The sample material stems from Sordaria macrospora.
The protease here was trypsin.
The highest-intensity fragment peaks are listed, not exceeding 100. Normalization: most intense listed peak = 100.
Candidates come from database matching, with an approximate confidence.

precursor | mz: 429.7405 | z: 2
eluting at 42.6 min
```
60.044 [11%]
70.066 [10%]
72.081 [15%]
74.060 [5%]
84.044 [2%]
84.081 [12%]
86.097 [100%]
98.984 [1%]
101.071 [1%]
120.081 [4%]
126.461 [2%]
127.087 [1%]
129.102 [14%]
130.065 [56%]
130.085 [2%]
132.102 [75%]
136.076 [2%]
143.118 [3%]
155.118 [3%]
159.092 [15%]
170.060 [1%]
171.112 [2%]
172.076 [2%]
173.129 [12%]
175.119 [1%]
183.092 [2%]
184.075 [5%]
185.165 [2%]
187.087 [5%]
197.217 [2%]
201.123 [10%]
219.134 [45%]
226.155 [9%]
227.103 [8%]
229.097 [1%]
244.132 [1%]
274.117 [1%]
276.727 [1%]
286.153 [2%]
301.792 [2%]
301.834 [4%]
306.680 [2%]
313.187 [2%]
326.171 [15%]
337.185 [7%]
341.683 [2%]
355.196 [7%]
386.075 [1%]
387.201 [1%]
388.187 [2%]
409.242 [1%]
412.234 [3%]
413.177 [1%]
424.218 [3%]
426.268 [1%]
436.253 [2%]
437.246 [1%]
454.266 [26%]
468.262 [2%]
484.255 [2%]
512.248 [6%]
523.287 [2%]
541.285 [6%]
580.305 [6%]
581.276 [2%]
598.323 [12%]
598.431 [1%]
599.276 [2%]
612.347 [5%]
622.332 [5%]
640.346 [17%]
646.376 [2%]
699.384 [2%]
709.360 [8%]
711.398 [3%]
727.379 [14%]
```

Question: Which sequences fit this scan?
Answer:
  KPEVWSL - 95%

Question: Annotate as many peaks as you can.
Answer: y1 at 132.102; y2 at 219.134; b2 at 226.155; b3 at 355.196; b4 at 454.266; b5 at 640.346; b6 at 727.379; y2-H2O at 201.123; y3-H2O at 387.201; b3-H2O at 337.185; b4-H2O at 436.253; b5-H2O at 622.332; a4 at 426.268; a5 at 612.347; a6 at 699.384; int(PE) at 227.103; int(WS) at 274.117; int(VW) at 286.153; int(PEV) at 326.171; int(PEVW) at 512.248; S immonium at 60.044; P immonium at 70.066; V immonium at 72.081; E-H2O immonium at 84.044; K-NH3 immonium at 84.081; L/I immonium at 86.097; W immonium at 159.092

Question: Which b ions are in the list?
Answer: b2, b3, b4, b5 and b6.

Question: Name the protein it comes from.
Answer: adenosine kinase (SMACR_08849, A0A8S8ZX77), residues 258 to 264.